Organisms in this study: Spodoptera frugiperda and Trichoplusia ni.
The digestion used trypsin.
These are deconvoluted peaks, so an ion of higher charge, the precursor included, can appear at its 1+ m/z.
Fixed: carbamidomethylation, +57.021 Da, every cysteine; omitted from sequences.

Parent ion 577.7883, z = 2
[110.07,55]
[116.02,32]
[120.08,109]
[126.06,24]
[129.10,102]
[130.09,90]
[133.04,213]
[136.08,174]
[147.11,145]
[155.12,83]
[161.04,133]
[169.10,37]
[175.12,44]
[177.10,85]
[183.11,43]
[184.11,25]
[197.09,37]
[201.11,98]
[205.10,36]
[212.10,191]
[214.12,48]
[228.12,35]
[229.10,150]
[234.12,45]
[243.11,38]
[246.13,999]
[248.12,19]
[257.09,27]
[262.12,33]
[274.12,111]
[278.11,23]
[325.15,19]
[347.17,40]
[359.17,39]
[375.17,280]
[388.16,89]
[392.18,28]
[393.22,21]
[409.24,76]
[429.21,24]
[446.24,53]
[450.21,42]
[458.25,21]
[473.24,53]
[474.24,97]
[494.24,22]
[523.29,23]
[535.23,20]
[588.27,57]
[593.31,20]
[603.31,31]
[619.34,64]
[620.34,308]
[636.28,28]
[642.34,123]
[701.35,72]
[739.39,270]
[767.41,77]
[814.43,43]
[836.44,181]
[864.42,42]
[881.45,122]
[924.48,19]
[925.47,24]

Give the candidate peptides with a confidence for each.
CINFPNYVK
Confidence: firm
Runners-up: none

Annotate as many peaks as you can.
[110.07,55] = ?
[116.02,32] = ?
[120.08,109] = Imm-F
[126.06,24] = ?
[129.10,102] = y1-H2O
[130.09,90] = y1-NH3
[133.04,213] = a1
[136.08,174] = Imm-Y
[147.11,145] = y1
[155.12,83] = ?
[161.04,133] = ?
[169.10,37] = ?
[175.12,44] = ?
[177.10,85] = ?
[183.11,43] = ?
[184.11,25] = PN-CO internal
[197.09,37] = ?
[201.11,98] = ?
[205.10,36] = ?
[212.10,191] = PN internal
[214.12,48] = ?
[228.12,35] = ?
[229.10,150] = ?
[234.12,45] = NF-CO internal
[243.11,38] = ?
[246.13,999] = a2
[248.12,19] = ?
[257.09,27] = ?
[262.12,33] = NF internal
[274.12,111] = b2
[278.11,23] = NY internal
[325.15,19] = ?
[347.17,40] = ?
[359.17,39] = NFP internal
[375.17,280] = PNY internal
[388.16,89] = b3
[392.18,28] = ?
[393.22,21] = ?
[409.24,76] = y3
[429.21,24] = ?
[446.24,53] = ?
[450.21,42] = ?
[458.25,21] = ?
[473.24,53] = ?
[474.24,97] = PNYV internal
[494.24,22] = ?
[523.29,23] = ?
[535.23,20] = b4
[588.27,57] = ?
[593.31,20] = ?
[603.31,31] = y5-NH3
[619.34,64] = ?
[620.34,308] = y5
[636.28,28] = ?
[642.34,123] = ?
[701.35,72] = ?
[739.39,270] = ?
[767.41,77] = y6
[814.43,43] = ?
[836.44,181] = ?
[864.42,42] = y7-NH3
[881.45,122] = y7
[924.48,19] = ?
[925.47,24] = ?